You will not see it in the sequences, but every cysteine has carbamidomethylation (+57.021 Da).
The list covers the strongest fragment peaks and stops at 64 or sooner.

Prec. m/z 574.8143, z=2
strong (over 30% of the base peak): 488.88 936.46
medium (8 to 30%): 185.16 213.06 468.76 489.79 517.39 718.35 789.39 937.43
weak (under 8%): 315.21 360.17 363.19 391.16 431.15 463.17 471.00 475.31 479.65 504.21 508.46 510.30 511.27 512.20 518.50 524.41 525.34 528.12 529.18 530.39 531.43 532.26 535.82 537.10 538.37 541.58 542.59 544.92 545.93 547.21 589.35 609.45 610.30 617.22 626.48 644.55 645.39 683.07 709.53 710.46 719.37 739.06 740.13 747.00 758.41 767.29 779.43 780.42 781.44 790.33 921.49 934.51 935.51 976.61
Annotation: 185.16: a2+, 213.06: b2+, 468.76: y8++, 589.35: y5+, 718.35: y6+, 719.37: y6+ isotope, 789.39: y7+, 936.46: y8+, 937.43: y8+ isotope
Leading candidate: VIFAEDDLVK 0.99
Mods: none
Calculated mass: 1147.6125 Da
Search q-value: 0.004
Residues the ladder does not order: V1-I2, D6-K10

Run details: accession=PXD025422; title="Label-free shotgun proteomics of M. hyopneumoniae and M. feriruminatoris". Species in the dataset: Mesomycoplasma hyopneumoniae 232 and Mycoplasma feriruminatoris. The enzyme used for digestion was trypsin. MS instrument: LTQ Orbitrap Velos | fragmentation: CID. The fragment scans are low resolution (about ±0.5 m/z).